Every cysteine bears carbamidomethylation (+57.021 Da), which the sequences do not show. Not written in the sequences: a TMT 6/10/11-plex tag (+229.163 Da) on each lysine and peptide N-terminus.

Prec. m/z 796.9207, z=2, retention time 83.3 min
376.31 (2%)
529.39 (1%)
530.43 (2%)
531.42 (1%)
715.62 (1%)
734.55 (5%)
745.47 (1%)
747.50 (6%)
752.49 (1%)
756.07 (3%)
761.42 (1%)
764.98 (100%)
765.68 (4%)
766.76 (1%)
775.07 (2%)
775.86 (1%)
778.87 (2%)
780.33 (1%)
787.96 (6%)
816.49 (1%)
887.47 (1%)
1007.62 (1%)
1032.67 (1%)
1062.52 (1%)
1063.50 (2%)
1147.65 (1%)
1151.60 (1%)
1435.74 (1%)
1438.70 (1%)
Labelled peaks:
529.39	y5
787.96	precursor-H2O++
Best hit: SEM[Oxidation]IATWSPAVR
How sure: 90%
Mods: oxidation on M3
Elemental formula: C67[13C]4H114N17[15N]O21S
Monoisotopic mass: 1591.8231 Da
Explained intensity: 4%
Backbone bonds with an ion: 1 of 11
Organism: Homo sapiens
Order not fixed by the main ion series: S1-W7, S8-R12

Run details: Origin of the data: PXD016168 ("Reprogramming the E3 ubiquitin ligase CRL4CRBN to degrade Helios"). Organism of origin: Homo sapiens. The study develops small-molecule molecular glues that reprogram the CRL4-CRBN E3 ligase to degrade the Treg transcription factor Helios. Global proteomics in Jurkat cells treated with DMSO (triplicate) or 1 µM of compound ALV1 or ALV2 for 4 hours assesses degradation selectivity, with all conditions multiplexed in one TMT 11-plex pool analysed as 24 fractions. Experimental condition: run type: fraction series; strain: Jurkat; material: cells; health: T-cell acute lymphoblastic leukemia cell line; time: 4 hours; tmt channels: vehicle (DMSO) x3, ALV1 1 µM, ALV2 1 µM; fraction: 14. Proteolysis was carried out with trypsin. The spectra come from Orbitrap Fusion Lumos, and fragmentation was by CID. Expect fragment mass errors of up to 0.5 m/z.